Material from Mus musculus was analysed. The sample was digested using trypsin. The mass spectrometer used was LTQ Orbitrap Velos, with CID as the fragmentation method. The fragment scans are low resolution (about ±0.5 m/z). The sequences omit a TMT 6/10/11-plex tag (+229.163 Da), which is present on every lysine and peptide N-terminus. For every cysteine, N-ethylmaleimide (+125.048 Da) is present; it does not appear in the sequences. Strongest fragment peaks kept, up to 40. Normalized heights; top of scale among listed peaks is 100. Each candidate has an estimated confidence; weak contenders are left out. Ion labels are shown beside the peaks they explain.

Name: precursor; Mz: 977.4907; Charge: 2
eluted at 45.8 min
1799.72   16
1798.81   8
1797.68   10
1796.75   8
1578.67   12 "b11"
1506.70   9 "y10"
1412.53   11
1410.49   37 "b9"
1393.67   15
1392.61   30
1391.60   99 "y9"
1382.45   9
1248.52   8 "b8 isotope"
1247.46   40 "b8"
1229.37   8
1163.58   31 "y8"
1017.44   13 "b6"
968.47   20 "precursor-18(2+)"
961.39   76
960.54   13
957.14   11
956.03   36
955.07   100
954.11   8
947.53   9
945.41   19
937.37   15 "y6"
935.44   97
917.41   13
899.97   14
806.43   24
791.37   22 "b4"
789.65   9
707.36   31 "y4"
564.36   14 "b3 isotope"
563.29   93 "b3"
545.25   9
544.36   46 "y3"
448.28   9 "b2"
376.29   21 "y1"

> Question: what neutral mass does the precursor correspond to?
Take the m/z, subtract 1.00728, multiply what remains by 2, and you get 1952.967 Da.

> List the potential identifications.
AFDCPETEYPAK 0.99